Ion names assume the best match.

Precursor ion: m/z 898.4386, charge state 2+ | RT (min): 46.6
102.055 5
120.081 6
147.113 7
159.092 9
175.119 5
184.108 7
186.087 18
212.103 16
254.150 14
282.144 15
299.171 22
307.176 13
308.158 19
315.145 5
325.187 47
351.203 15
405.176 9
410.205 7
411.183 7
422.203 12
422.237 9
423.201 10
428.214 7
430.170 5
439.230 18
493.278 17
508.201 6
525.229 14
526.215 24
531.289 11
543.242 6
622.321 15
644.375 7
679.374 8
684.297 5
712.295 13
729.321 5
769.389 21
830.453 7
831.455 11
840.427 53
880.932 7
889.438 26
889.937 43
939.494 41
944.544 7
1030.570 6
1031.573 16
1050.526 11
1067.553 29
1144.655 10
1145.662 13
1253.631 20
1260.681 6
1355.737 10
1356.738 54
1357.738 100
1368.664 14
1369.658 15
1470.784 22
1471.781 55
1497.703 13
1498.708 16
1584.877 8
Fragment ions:
147.113	y1
351.203	y3
422.237	y4
493.278	y5
622.321	y6
769.389	y7
840.427	y8
939.494	y9
1067.553	y10
1253.631	y11
1368.664	y12
1497.703	y13
186.087	b2
299.171	b3
428.214	b4
543.242	b5
729.321	b6
1050.526	y10-NH3
282.144	b3-NH3
410.205	b4-H2O
411.183	b4-NH3
525.229	b5-H2O
526.215	b5-NH3
712.295	b6-NH3
889.438	parent-H2O++
315.145	internal-WQ
430.170	internal-DWQ
102.055	imm(E)
120.081	imm(F)
159.092	imm(W)
889.937	parent-H2O++ isotope
1369.658	y12 isotope
1498.708	y13 isotope
Candidate sequences:
- QGIEDWQVAFEAAGFK (near certain)
Modifications: none
Formula: C83H118N20O25
Intensity explained: 49%
Protein: Zinc-dependent metalloprotease (Celly_0681, F0RBB3)
Species: Cellulophaga lytica
Observed mass: 1794.863 Da
Order not shown by the fragments: Q1-G2, G14-F15
Looks chimeric with: NPINPDLSLWLGGIER, charge 2, m/z 897.48; its peaks: y1 175.119, b2 212.103, b3 325.187, b4 439.230, y5 531.289, y6 644.375, y7 830.453, y9 1030.570, y12 1355.737

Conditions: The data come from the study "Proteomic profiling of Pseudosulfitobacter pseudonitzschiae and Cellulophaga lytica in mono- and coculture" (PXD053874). Species in the dataset: Cellulophaga lytica and Pseudosulfitobacter pseudonitzschiae. The study examines how coculture on agar affects the proteomes of the marine bacteria Pseudosulfitobacter pseudonitzschiae SW and Cellulophaga lytica PlyA2, which interact through microbial hitchhiking. Monocultures of each strain and cocultures were grown on rich marine agar, with four biological replicate plates per condition, and analysed by label-free shotgun proteomics. Sample conditions: material: cells from agar colonies; medium: RMAR agar (1.2% agar). Digest: trypsin. How were the spectra acquired? On Orbitrap Exploris 480, using HCD.